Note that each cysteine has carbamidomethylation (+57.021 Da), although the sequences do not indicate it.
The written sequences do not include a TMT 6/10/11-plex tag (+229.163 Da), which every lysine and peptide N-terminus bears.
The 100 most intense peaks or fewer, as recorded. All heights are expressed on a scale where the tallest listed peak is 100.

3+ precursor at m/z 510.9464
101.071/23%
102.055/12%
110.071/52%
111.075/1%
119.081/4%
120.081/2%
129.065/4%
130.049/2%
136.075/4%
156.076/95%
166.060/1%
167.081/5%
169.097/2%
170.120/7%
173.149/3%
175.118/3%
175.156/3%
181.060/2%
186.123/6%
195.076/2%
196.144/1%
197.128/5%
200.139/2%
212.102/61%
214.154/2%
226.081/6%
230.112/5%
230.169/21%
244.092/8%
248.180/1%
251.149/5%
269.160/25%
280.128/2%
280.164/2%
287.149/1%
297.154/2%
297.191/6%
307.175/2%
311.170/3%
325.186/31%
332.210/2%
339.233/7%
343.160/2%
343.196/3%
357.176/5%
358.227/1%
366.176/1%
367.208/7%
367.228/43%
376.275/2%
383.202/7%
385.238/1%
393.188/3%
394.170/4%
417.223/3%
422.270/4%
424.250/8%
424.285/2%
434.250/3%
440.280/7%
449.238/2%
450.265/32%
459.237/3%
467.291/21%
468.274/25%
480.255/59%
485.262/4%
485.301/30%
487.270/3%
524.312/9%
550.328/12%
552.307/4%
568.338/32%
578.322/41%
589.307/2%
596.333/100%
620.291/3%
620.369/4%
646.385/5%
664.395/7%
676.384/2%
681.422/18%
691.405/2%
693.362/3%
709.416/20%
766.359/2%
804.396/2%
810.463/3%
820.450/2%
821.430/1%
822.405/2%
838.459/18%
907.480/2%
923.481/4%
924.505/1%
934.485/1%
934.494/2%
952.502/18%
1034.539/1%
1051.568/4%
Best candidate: HTQIENVPNLH
Confidence: 0.99
Other contenders: none
Chemical formula: C64[13C]4H108N19[15N]O20 | Cleavages seen: 10 of 10 | Protein match: Plectin/eS10 N-terminal domain-containing protein (NEMVEDRAFT_v1g239161, A7RLM9) | Protein positions: 32-42 | Organism: Nematostella vectensis | Neutral mass: 1529.817 Da | Specificity: one end was not made by the enzyme | Order not fixed by the main ion series: none
Fragment annotation:
mz,ion
101.071,imm(Q)
102.055,imm(E)
110.071,imm(H)
111.075,imm(H) 13C
156.076,y1
197.128,internal VP
212.102,internal PN
226.081,internal EN-18
230.112,internal TQ
230.169,intact tag
244.092,internal EN
251.149,y2-18
269.160,y2
311.170,internal NVP
325.186,internal PNL
339.233,a1
343.160,internal ENV
343.196,internal TQI
357.176,internal IEN
366.176,y3-17
367.228,b1
383.202,y3
424.250,internal VPNL
440.280,a2
450.265,b2-18
468.274,b2
480.255,y4
568.338,a3
578.322,b3-18
596.333,b3
681.422,a4
691.405,b4-18
693.362,y6
709.416,b4
804.396,y7-18
810.463,a5
820.450,b5-18
821.430,b5-17
822.405,y7
838.459,b5
924.505,a6
934.494,b6-18
952.502,b6
1034.539,b7-17
1051.568,b7

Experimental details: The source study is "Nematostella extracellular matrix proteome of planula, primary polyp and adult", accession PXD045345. Species sampled: Nematostella vectensis. Sample details: material: decellularized mesoglea (extracellular matrix). Peptides were produced with trypsin as the protease. Analysis was carried out on Q Exactive.